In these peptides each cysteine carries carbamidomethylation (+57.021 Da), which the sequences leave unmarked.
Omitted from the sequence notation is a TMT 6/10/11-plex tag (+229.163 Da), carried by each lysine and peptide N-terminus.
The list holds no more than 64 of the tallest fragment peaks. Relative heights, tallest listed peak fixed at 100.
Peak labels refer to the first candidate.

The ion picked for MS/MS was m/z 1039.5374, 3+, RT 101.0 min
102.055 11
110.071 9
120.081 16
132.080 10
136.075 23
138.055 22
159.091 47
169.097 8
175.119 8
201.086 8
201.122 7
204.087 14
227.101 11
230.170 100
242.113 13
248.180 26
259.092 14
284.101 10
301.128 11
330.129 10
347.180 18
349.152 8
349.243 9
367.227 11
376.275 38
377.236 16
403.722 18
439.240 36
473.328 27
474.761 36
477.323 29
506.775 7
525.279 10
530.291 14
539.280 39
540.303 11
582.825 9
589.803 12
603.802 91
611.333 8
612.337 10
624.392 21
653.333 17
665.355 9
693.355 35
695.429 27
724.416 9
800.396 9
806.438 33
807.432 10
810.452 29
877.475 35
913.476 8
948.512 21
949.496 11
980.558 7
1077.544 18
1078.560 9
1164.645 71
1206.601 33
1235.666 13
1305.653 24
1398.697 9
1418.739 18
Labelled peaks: [(230.17, "whole tag"), (603.80, "b8 2+"), (1164.65, "y9"), (159.09, "immonium W"), (539.28, "b7 2+"), (376.28, "y1"), (474.76, "b6 2+"), (439.24, "b5 2+"), (877.48, "b5"), (693.36, "b3"), (806.44, "b4"), (1206.60, "b8"), (810.45, "y5"), (477.32, "y2"), (695.43, "y4"), (1305.65, "b9"), (136.08, "immonium Y"), (624.39, "y3"), (948.51, "b6"), (403.72, "b4 2+"), (1418.74, "b10"), (1077.54, "b7"), (347.18, "b3 2+"), (653.33, "b9 2+"), (120.08, "immonium F"), (259.09, "EE internal"), (530.29, "b2"), (1235.67, "y10"), (242.11, "PSG internal"), (301.13, "WN internal"), (367.23, "b1"), (102.06, "immonium E"), (330.13, "AEE internal"), (665.36, "a3"), (110.07, "immonium H"), (582.83, "y9 2+"), (349.15, "NYA internal"), (201.09, "AE internal"), (169.10, "AP internal"), (980.56, "y7")]
Suggested sequence: HYYIAAEEVIWNYAPSGIDAFTK (strong, 90%)
Formula: C142[13C]8H216N30[15N]2O40
Intensity explained: 78%
Cleavages seen: 18 of 22
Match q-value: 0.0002
Species: Bos taurus

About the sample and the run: The sample was prepared from Bos taurus. The sample: strain: Holstein; material: blood plasma. Protease: trypsin. Run on Q Exactive Plus.